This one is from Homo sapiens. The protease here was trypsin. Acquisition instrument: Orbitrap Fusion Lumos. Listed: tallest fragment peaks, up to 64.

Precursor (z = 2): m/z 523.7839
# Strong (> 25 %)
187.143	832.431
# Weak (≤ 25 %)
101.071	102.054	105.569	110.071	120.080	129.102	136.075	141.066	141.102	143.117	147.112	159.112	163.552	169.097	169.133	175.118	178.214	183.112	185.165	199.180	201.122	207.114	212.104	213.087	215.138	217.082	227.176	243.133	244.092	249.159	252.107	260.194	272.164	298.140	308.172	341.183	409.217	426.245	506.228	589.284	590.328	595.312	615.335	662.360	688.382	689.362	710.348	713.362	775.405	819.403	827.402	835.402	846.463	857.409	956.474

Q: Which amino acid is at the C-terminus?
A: R, arginine.

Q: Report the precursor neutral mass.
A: The m/z less the proton mass (1.00728), all multiplied by 2, is 1045.553 Da.

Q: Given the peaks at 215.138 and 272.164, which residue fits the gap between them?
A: The peaks are 57.026 apart, matching glycine (G) with residue mass 57.021.

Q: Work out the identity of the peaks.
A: immonium Y 136.08, y1 175.12, a2 187.14, b2 215.14, b3 272.16, b4-H2O 341.18, y4-NH3 409.22, y4 426.25, y6 688.38, b8 775.41, y8 832.43

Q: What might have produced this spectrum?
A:
* TIGSYVPGPR 99%

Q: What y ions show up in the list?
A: y1, y4, y6 and y8.

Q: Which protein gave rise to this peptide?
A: SH3 and multiple ankyrin repeat domains protein 2 (SHANK2, Q9UPX8), residues 463 to 472.

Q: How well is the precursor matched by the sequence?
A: theoretical_mz=523.7851; error=-2.3 ppm.